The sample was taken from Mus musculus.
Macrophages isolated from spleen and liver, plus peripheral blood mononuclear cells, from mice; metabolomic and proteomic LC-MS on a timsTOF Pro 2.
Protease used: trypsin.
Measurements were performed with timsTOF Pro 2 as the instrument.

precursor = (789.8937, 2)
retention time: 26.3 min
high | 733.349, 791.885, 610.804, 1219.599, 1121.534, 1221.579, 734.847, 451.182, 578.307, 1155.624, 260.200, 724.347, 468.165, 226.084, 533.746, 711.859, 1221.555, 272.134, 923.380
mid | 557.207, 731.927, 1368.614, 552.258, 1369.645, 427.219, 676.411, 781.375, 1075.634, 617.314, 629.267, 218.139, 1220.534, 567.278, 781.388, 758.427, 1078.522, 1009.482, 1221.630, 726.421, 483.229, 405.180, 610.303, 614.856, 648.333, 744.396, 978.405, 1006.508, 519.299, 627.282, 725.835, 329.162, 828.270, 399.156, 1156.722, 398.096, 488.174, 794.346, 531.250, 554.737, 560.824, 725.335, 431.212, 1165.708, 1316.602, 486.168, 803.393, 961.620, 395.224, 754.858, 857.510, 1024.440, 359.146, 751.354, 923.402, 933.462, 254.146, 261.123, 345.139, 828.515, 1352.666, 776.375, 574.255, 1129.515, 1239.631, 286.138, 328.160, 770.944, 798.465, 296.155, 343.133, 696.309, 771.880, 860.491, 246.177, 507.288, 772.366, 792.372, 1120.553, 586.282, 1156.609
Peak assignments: 246.177 = y2, 519.299 = y4, 552.258 = y9-17^2, 648.333 = y5, 724.347 = y12-18^2, 733.349 = y12^2, 781.388 = prec-17^2, 803.393 = b7, 1220.534 = b10, 1221.579 = y10, 1316.602 = b11-17
Possible sequences:
1. LPFTNTEQEC(+57.02)LVK - 90%
Modifications: carbamidomethylation on C10
Elemental formula: C69H111N17O23S
Mass error: -2.0 ppm
Matched intensity: 14%
Cleavages seen: 7 of 12
From protein: Protein ELYS (Ahctf1, Q8CJF7)
Position in protein: 928-940
Species: Mus musculus